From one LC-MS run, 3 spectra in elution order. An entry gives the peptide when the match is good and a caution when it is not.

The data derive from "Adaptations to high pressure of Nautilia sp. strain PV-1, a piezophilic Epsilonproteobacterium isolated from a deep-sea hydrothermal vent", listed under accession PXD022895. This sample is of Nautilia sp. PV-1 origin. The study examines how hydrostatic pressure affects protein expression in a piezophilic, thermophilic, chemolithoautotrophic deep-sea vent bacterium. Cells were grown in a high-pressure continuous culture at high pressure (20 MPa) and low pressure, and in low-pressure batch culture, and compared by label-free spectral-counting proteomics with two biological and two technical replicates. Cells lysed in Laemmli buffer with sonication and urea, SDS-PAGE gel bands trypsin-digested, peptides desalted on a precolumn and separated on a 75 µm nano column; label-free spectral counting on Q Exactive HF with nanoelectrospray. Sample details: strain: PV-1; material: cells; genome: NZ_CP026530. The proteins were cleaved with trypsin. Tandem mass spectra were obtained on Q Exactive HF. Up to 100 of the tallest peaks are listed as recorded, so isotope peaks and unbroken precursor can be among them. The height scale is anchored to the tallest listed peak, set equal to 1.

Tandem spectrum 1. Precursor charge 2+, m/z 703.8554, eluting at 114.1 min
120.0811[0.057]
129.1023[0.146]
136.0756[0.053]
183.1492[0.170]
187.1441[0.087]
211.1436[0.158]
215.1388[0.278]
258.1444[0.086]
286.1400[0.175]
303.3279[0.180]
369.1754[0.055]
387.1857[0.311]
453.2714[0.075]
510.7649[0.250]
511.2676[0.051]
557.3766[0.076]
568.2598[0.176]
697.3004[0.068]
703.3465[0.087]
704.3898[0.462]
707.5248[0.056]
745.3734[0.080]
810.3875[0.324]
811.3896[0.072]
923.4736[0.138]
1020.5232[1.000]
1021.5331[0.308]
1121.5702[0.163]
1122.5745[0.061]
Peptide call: GDITPLLEYED(+14.02)K
Conf.: medium
Other contenders: GDITPLLEYE(+14.02)DK (very low)
The doubt is over which residue is modified.
Matched peaks, taking the likeliest candidate: 568.2598 -> y4; 697.3004 -> y5; 810.3875 -> y6; 923.4736 -> y7; 1020.5232 -> y8; 510.7649 -> y8^2+; 1121.5702 -> y9; 286.1400 -> b3; 387.1857 -> b4; 129.1023 -> y1-H2O; 369.1754 -> b4-H2O; 258.1444 -> a3; 183.1492 -> internal PL-CO; 187.1441 -> internal IT-CO; 211.1436 -> internal PL; 215.1388 -> internal IT; 453.2714 -> internal PLLE; 745.3734 -> internal PLLEYE; 136.0756 -> immonium Y; 511.2676 -> y8^2+ isotope; 811.3896 -> y6 isotope; 1021.5331 -> y8 isotope; 1122.5745 -> y9 isotope

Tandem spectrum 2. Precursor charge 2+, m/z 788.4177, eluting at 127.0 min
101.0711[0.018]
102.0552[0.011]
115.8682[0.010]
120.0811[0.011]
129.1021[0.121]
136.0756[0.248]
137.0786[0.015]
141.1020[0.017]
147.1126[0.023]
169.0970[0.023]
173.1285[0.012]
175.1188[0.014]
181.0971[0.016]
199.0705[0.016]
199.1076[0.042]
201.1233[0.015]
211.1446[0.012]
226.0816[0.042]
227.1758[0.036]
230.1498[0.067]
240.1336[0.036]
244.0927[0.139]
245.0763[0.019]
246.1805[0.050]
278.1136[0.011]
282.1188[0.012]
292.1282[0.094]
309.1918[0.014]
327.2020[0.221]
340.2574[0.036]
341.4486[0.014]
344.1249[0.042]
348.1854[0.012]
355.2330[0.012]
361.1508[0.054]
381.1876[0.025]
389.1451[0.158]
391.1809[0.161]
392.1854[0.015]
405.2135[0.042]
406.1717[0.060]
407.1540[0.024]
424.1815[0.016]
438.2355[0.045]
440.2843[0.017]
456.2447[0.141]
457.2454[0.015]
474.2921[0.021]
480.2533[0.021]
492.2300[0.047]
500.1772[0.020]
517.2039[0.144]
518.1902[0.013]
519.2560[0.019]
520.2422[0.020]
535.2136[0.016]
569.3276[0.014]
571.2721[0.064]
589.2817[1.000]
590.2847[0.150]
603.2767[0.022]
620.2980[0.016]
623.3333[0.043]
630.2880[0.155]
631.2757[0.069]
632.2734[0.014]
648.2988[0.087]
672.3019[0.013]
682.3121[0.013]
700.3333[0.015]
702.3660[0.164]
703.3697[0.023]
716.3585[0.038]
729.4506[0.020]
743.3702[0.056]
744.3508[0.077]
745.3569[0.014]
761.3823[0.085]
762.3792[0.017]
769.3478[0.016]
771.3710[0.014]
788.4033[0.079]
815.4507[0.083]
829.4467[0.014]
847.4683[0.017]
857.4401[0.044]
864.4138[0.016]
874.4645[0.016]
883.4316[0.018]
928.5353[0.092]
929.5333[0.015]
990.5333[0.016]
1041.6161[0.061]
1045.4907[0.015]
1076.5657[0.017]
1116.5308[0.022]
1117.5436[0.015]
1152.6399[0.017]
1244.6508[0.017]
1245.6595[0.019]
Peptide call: not identified

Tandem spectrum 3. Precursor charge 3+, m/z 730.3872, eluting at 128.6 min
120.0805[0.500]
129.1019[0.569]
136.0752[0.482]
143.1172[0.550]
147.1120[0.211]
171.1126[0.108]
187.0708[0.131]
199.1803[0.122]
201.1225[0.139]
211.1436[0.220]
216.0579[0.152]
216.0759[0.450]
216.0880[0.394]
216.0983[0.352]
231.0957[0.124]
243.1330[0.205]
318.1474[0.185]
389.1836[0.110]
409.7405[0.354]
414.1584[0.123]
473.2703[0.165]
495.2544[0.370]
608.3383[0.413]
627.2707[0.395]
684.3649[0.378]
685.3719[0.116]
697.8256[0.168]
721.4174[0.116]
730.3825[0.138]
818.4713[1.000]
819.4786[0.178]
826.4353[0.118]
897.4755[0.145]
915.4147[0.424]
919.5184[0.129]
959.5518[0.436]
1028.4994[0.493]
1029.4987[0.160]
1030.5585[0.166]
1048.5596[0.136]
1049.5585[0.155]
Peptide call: GLM(+15.99)AKPN(+0.98)GEIIETPIISNFK
Conf.: fairly high
Matched peaks: 147.1120 -> y1; 495.2544 -> y4; 608.3383 -> y5; 721.4174 -> y6; 818.4713 -> y7; 409.7405 -> y7^2+; 919.5184 -> y8; 1048.5596 -> y9; 171.1126 -> b2; 318.1474 -> b3; 389.1836 -> b4; 915.4147 -> b9; 1028.4994 -> b10; 129.1019 -> y1-H2O; 1030.5585 -> y9-H2O; 143.1172 -> a2; 730.3825 -> parent^3+; 187.0708 -> internal GE; 201.1225 -> internal IS; 211.1436 -> internal PI; 231.0957 -> internal ET; 243.1330 -> internal EI; 120.0805 -> immonium F; 819.4786 -> y7 isotope; 1029.4987 -> b10 isotope; 1049.5585 -> y9 isotope